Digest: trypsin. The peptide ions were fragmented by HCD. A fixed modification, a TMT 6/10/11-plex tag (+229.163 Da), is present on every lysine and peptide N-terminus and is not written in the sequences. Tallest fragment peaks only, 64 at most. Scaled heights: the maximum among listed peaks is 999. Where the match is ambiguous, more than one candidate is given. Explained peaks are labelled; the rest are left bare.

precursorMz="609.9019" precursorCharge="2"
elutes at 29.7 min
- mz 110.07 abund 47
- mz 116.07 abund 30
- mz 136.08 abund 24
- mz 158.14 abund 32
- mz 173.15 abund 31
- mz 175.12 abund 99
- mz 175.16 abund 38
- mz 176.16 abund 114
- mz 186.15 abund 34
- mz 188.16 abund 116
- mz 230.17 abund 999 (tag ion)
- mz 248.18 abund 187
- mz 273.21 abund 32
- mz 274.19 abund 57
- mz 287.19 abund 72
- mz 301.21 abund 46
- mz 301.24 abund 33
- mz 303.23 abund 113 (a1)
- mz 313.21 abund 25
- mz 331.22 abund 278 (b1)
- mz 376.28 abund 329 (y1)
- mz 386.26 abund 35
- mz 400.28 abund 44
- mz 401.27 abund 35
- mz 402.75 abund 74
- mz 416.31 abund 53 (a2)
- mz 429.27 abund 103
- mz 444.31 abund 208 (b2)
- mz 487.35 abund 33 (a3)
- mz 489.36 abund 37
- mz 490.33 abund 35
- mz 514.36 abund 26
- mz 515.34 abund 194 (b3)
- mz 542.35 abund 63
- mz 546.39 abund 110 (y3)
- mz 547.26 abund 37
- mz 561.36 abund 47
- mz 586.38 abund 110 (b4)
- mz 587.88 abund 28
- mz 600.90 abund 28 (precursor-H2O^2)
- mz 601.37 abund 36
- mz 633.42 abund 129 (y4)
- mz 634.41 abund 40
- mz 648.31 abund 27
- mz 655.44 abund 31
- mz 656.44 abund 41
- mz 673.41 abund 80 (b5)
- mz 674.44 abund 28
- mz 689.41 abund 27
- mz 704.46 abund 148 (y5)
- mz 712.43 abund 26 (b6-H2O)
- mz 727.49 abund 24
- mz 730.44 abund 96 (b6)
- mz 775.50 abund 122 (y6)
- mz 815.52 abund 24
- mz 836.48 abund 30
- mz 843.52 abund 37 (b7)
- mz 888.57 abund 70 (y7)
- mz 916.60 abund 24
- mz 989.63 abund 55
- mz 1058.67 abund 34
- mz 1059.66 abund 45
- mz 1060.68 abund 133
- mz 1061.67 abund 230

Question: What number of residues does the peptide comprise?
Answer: 8 residues long.

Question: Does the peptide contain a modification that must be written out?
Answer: Negative.

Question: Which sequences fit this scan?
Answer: TLAASGIK
Confidence in the match: 0.99

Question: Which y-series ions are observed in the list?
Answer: y1, y3, y4, y5, y6 and y7.

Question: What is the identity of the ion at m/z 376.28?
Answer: The peak at m/z 376.28 comes from y1, that is, the last residue (K), charge 1+.

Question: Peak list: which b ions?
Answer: b1, b2, b3, b4, b5, b6 and b7.

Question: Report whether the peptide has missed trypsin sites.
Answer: Zero.